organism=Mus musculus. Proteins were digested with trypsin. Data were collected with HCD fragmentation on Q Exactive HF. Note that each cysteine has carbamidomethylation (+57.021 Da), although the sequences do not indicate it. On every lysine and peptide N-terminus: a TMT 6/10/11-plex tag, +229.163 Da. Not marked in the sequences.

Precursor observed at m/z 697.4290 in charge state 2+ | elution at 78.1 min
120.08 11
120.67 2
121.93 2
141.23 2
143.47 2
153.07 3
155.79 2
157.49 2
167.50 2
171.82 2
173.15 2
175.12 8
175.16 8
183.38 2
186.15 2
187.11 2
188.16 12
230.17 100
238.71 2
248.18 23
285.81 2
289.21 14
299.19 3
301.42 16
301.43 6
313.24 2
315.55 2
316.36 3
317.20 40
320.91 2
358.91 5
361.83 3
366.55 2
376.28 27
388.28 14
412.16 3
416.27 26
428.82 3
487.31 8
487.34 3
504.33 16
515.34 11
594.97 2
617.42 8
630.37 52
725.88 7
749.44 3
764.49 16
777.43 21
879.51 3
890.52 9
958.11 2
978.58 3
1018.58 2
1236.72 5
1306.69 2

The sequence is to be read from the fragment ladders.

The 2+ precursor ion, m/z 697.4290, has neutral mass 1392.843 Da.

Stepping through the y ions from the C-terminus, beginning from water plus a proton (19.018):
y1 376.28: +357.26 = K(+229.16)
y2 504.33: +128.05 = Q
y3 617.42: +113.09 = L/I
y4 764.49: +147.07 = F
y5 879.51: +115.02 = D
y6 978.58: +99.07 = V
Subtract the last y ion from the whole peptide (MH+): 415.27 = a gap that fits S + V, after taking off the terminal +229.16 (order open)

Take a proton (1.007) as the start and read the b series from the N-terminus:
b1 317.20: +316.19 = S with the terminal +229.16
b2 416.27: +99.07 = V
b3 515.34: +99.07 = V
b4 630.37: +115.03 = D
b5 777.43: +147.06 = F
b6 890.52: +113.09 = L/I
b7 1018.58: +128.06 = Q
End of the b ladder to MH+ - H2O: 357.26 = K(+229.16)

With a calculated mass of 1392.838 Da, SVVDFIQK is the matched peptide. These steps cannot tell L from I.

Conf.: 99%
Annotation:
120.08	F immonium
230.17	cleaved tag
289.21	a1
317.20	b1
376.28	y1
388.28	a2
416.27	b2
487.31	y2-NH3
487.34	a3
504.33	y2
515.34	b3
617.42	y3
630.37	b4
749.44	a5
764.49	y4
777.43	b5
879.51	y5
890.52	b6
978.58	y6
1018.58	b7